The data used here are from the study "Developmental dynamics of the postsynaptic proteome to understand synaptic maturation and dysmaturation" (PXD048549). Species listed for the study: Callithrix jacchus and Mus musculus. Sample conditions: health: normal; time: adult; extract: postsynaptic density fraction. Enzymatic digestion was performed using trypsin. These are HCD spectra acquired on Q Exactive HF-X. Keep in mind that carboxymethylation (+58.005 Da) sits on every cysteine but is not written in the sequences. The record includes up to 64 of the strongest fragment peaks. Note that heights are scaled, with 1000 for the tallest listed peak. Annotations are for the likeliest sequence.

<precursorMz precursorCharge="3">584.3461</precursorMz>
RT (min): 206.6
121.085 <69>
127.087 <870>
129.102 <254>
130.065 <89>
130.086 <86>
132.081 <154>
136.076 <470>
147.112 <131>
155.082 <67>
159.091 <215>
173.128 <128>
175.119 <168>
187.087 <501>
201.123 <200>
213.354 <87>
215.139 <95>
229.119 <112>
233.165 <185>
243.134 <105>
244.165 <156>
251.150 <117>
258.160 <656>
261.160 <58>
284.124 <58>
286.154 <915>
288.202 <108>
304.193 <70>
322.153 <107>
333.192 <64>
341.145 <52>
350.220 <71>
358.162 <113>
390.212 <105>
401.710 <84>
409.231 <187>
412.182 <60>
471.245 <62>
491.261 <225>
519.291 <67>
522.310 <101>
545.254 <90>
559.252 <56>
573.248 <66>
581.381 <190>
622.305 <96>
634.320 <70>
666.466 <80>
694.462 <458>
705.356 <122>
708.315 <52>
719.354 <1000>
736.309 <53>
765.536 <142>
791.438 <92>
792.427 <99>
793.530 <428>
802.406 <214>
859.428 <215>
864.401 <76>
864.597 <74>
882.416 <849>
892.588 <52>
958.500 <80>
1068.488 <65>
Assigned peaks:
y1-H2O	129.102
y1-NH3	130.086
y1	147.112
y2	244.165
y7 2+	401.710
y9-NH3 2+	471.245
y4	519.291
b5	581.381
y5	634.320
a6	666.466
b6	694.462
y6	705.356
a7	765.536
b7	793.530
y7	802.406
y8	859.428
a8	864.597
b8	892.588
y9	958.500
Plausible peptides:
1) RPTILLVVGPADQFPK	very high
Modifications: none
Molecular formula: C82H135N21O21
Calculated monoisotopic mass: 1750.0141 Da
Mass error: +1.3 ppm
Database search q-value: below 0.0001
From protein: Solute carrier family 25 member 25 (SLC25A25, F6Y5H4)
Measured neutral mass: 1750.016 Da
Order not fixed by the main ion series: R1-L5, Q13-F14
Probable second peptide in the scan: VWYPMTGWK/2 at m/z 584.29, with b2 286.154, y2 333.192, y3 390.212, y4 491.261, y5 622.305, y6 719.354, y7 882.416